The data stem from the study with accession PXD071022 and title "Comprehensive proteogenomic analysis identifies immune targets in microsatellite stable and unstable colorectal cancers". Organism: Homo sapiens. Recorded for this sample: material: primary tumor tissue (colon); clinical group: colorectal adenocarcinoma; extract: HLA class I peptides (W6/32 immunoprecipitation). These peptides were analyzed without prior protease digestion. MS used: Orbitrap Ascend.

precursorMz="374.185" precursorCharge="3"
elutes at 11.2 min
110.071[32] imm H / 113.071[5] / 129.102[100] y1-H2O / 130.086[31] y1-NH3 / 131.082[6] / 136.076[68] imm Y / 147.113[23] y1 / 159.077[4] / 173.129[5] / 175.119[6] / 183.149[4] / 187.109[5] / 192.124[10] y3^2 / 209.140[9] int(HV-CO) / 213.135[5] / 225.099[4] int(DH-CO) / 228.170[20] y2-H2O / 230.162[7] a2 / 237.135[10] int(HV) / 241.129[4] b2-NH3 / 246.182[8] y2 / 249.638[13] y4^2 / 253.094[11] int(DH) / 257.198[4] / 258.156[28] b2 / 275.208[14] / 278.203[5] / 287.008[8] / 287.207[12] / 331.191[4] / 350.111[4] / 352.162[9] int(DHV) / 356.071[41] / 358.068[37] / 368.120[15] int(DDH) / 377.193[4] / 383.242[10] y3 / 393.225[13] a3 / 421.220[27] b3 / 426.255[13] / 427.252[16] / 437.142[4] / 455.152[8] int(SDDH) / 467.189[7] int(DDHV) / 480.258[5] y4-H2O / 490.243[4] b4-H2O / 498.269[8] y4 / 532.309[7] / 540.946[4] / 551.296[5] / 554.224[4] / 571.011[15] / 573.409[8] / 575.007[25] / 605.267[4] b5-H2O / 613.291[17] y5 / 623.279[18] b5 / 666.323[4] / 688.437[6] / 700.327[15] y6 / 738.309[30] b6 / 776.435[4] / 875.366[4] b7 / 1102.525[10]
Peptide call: RTYSDDHVK (99%)
Chemical formula: C47H73N15O17 | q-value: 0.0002 | From protein: Exportin-T (XPOT, O43592) | Residues: 45-53 | Order not shown by the fragments: R1-T2